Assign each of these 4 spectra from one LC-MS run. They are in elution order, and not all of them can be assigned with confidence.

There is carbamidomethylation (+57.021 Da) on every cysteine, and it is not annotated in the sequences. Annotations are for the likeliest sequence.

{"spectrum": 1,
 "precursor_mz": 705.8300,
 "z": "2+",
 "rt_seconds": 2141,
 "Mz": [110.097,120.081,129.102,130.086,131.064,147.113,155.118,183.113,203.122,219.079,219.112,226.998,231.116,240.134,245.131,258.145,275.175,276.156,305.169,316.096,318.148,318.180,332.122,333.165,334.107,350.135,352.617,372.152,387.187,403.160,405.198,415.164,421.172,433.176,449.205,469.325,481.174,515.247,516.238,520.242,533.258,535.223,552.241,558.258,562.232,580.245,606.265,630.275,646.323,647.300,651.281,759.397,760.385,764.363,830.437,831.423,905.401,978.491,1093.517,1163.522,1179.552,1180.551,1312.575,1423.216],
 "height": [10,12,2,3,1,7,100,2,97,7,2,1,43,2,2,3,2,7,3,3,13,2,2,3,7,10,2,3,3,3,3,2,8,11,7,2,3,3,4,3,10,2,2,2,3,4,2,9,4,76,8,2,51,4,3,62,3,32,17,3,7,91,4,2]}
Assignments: [(147.113, "y1 +K"), (276.156, "y2 +Q[Deamidated]"), (405.198, "y3 +E"), (533.258, "y4 +Q"), (647.300, "y5 +N"), (760.385, "y6 +I"), (831.423, "y7 +A"), (978.491, "y8 +F"), (1093.517, "y9 +D"), (1180.551, "y10 +S"), (231.116, "b2 +VM"), (318.148, "b3 +S"), (433.176, "b4 +D"), (580.245, "b5 +F"), (651.281, "b6 +A"), (764.363, "b7 +I"), (129.102, "y1-H2O"), (130.086, "y1-NH3"), (258.145, "y2-H2O"), (387.187, "y3-H2O"), (515.247, "y4-H2O"), (630.275, "y5-NH3"), (1163.522, "y10-NH3"), (415.164, "b4-H2O"), (562.232, "b5-H2O"), (203.122, "a2"), (219.079, "int MS"), (219.112, "int FA"), (316.096, "int MSD-H2O"), (332.122, "int SDF-H2O"), (334.107, "int MSD"), (350.135, "int SDF"), (372.152, "int NQE"), (421.172, "int SDFA"), (481.174, "int MSDF"), (120.081, "imm(F)")]
Ranked matches:
* VMSDFAINQEQ[Deamidated]K, probability 99%
Modifications: deamidation on Q11; Molecular formula: C60H95N15O22S; From protein: Small ribosomal subunit protein mS39 (PTCD3, Q96EY7); Measured neutral mass: 1409.645 Da

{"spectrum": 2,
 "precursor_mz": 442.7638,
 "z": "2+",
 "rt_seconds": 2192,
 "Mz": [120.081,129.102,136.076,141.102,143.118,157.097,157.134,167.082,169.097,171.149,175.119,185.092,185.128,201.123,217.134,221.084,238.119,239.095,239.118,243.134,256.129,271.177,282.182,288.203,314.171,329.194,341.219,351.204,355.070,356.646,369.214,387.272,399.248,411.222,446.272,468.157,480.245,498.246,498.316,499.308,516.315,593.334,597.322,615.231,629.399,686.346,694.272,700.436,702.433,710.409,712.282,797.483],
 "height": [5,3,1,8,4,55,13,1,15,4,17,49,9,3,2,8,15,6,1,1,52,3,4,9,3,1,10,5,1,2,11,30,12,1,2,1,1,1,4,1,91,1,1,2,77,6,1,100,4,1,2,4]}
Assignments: [(175.119, "y1 +R"), (288.203, "y2 +L"), (387.272, "y3 +V"), (516.315, "y4 +Q[Deamidated]"), (629.399, "y5 +L"), (700.436, "y6 +A"), (797.483, "y7 +P"), (399.248, "y7^2+"), (185.092, "b2 +SP"), (256.129, "b3 +A"), (369.214, "b4 +L"), (597.322, "b6 +Q[Deamidated]V"), (710.409, "b7 +L"), (271.177, "y2-NH3"), (167.082, "b2-H2O"), (238.119, "b3-H2O"), (351.204, "b4-H2O"), (480.245, "b5-H2O"), (157.097, "a2"), (341.219, "a4"), (141.102, "int PA-CO"), (157.134, "int AL-CO"), (169.097, "int PA"), (185.128, "int AL"), (243.134, "int LQ[Deamidated]"), (282.182, "int PAL"), (314.171, "int ALQ[Deamidated]"), (411.222, "int PALQ[Deamidated]")]
Ranked matches:
* SPALQ[Deamidated]VLR, probability 99%
Modifications: deamidation on Q5; Molecular formula: C39H69N11O12; From protein: Small ribosomal subunit protein mS39 (PTCD3, Q96EY7); Measured neutral mass: 883.513 Da

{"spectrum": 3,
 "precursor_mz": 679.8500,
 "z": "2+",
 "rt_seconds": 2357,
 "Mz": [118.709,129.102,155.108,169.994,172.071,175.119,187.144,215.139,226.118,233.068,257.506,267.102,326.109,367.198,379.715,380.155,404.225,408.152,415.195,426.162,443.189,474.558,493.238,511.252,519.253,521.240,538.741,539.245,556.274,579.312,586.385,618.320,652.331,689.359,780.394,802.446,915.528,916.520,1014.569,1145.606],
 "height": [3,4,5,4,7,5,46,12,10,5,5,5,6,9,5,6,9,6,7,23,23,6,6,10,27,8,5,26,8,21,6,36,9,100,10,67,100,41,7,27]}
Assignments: [(175.119, "y1 +R"), (404.225, "y4 +TAG"), (519.253, "y5 +D"), (618.320, "y6 +V"), (689.359, "y7 +A"), (802.446, "y8 +I"), (915.528, "y9 +L"), (426.162, "b5-H2O"), (539.245, "b6-H2O"), (652.331, "b7-H2O")]
Ranked matches:
* GDGN[Deamidated]VLIAVDTAGR, probability 60%
* GDGNVLIAVDTAGR via the M+1 peak, probability 40%
The extra dalton could be deamidation or an isotope peak.
From protein: Cleavage and polyadenylation specificity factor subunit 2 (CPSF2, Q9P2I0); Measured neutral mass: 1357.685 Da

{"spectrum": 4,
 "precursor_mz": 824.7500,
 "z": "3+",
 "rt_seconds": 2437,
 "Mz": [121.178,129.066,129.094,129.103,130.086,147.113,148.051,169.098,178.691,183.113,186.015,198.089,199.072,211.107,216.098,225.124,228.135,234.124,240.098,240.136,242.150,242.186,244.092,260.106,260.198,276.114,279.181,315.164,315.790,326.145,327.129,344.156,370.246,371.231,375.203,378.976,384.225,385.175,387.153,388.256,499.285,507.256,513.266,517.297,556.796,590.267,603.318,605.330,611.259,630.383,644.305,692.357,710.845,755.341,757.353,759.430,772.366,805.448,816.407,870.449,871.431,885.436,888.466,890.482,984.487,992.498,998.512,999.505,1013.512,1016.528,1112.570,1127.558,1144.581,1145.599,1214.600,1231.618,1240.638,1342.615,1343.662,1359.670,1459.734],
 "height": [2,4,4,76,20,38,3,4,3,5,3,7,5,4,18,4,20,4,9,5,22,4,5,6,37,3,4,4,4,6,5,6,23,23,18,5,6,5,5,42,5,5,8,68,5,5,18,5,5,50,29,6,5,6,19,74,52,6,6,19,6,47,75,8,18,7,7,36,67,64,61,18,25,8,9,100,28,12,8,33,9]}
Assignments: [(147.113, "y1 +K"), (260.198, "y2 +L"), (388.256, "y3 +Q"), (517.297, "y4 +E"), (630.383, "y5 +L"), (759.430, "y6 +E"), (888.466, "y7 +E"), (1016.528, "y8 +Q"), (1144.581, "y9 +Q"), (1231.618, "y10 +S"), (1359.670, "y11 +Q"), (384.225, "b4"), (513.266, "b5 +E"), (644.305, "b6 +M"), (772.366, "b7 +Q"), (1013.512, "b9 +LQ"), (507.256, "b9^2+"), (1112.570, "b10 +V"), (556.796, "b10^2+"), (1240.638, "b11 +Q"), (129.103, "y1-H2O"), (130.086, "y1-NH3"), (242.186, "y2-H2O"), (370.246, "y3-H2O"), (371.231, "y3-NH3"), (499.285, "y4-H2O"), (870.449, "y7-H2O"), (871.431, "y7-NH3"), (998.512, "y8-H2O"), (999.505, "y8-NH3"), (1127.558, "y9-NH3"), (1214.600, "y10-NH3"), (279.181, "b3-H2O"), (755.341, "b7-NH3"), (169.098, "int PA"), (198.089, "int QS-H2O"), (216.098, "int QS"), (228.135, "int QV"), (242.150, "int QL"), (260.106, "int MQ"), (315.164, "int VQS"), (326.145, "int QSQ-H2O"), (344.156, "int QSQ"), (385.175, "int PASE"), (387.153, "int QEE")]
Ranked matches:
* KPASEMQLQVQSQQEELEQLK via the M+1 peak, probability 85%
* anything else, probability 15%
Modifications: none; Molecular formula: C104H175N29O38S; From protein: TBC1 domain family member 2B (TBC1D2B, Q9UPU7); Measured neutral mass: 2471.228 Da (M+1 peak)

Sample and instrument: Organism: Homo sapiens. The protease here was trypsin. How were the ions fragmented? By HCD.